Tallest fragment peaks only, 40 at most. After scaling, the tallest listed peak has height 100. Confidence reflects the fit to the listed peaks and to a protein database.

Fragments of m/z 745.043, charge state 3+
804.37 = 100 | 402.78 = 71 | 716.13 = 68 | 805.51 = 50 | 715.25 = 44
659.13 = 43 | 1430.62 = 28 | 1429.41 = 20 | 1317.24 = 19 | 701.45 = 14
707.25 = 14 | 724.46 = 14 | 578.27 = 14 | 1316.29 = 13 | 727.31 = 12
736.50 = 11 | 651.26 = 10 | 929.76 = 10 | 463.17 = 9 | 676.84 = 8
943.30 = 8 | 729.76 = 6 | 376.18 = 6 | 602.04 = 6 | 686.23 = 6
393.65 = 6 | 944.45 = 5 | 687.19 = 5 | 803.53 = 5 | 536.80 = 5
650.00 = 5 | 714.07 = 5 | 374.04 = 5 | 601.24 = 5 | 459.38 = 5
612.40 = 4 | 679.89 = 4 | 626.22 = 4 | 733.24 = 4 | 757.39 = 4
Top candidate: [+229.1629]-IDLDAGEEEDIPEDSK[+229.1629] (high, 99%)
PTMs: a TMT 6/10/11-plex tag on the N-terminus and a TMT 6/10/11-plex tag on K16; Formula: C89[13C]8H155N19[15N]2O38; Monoisotopic mass: 2232.1051 Da; Cleavages seen: 11 of 15; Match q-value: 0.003; Observed mass: 2232.107 Da
Fragment assignments:
804.37 = 100 <y5> | 402.78 = 71 <y5++> | 716.13 = 68 <unknown> | 805.51 = 50 <y5 13C> | 715.25 = 44 <b11++>
659.13 = 43 <b10++> | 1430.62 = 28 <unknown> | 1429.41 = 20 <b11> | 1317.24 = 19 <unknown> | 701.45 = 14 <y10-H2O++>
707.25 = 14 <y4> | 724.46 = 14 <unknown> | 578.27 = 14 <y3> | 1316.29 = 13 <b10> | 727.31 = 12 <unknown>
736.50 = 11 <unknown> | 651.26 = 10 <unknown> | 929.76 = 10 <b15++> | 463.17 = 9 <y2> | 676.84 = 8 <unknown>
943.30 = 8 <b7> | 729.76 = 6 <y11-H2O++> | 376.18 = 6 <y1> | 602.04 = 6 <unknown> | 686.23 = 6 <b4>
393.65 = 6 <unknown> | 944.45 = 5 <b7 13C> | 687.19 = 5 <unknown> | 803.53 = 5 <unknown> | 536.80 = 5 <b8++>
650.00 = 5 <unknown> | 714.07 = 5 <unknown> | 374.04 = 5 <unknown> | 601.24 = 5 <b9++> | 459.38 = 5 <y6++>
612.40 = 4 <unknown> | 679.89 = 4 <unknown> | 626.22 = 4 <unknown> | 733.24 = 4 <unknown> | 757.39 = 4 <b5>

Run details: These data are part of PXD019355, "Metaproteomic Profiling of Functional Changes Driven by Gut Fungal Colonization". The sample originates from Mus musculus. The sample: material: jejunal tissue. Proteins were subjected to digestion with trypsin. Precursors were fragmented using CID; instrument: Orbitrap Fusion Lumos. Expect fragment mass errors of up to 0.5 m/z.